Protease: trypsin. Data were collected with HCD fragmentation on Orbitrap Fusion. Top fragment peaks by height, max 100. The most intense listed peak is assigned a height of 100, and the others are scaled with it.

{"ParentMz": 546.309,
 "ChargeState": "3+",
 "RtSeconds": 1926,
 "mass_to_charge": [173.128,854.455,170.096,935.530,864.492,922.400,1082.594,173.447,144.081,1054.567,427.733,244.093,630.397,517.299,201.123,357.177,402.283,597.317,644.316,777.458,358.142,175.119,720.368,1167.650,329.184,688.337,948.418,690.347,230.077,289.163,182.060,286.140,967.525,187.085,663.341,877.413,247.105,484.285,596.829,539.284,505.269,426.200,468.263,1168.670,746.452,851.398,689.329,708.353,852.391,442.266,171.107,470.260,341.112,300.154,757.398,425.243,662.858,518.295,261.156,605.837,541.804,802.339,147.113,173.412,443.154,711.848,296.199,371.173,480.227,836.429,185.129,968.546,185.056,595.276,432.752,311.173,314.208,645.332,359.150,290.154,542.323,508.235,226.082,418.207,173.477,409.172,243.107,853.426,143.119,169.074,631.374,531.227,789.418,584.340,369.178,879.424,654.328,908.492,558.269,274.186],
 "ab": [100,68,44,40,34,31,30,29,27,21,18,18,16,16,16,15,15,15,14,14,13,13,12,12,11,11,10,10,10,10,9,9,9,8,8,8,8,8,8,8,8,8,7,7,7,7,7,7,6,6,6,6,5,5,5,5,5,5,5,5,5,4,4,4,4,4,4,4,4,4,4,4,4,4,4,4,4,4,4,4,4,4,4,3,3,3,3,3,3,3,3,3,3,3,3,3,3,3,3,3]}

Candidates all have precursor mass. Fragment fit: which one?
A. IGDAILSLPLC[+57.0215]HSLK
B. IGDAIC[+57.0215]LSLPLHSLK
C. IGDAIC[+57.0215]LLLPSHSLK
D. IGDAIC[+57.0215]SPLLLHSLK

(A)
Per candidate, the matched b and y ions number 13 for A, 7 for B, 7 for C and 7 for D.

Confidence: very strong
What each peak is:
ion	m/z
y1	147.113
y4	484.285
y5	644.316
y6	757.398
y7	854.455
y7(2+)	427.733
y8	967.525
y9	1054.567
y10	1167.650
y10(2+)	584.340
b3	286.140
b4	357.177
b5	470.260
y7-18	836.429
a2	143.119
a4	329.184
a5	442.266
Probably mixed in: SLNNQFASFIDKVR (3+, m/z 546.96): y1 175.119, b2 201.123, y2 274.186, y3 402.283, y6 777.458, y7 864.492, y8 935.530, y9 1082.594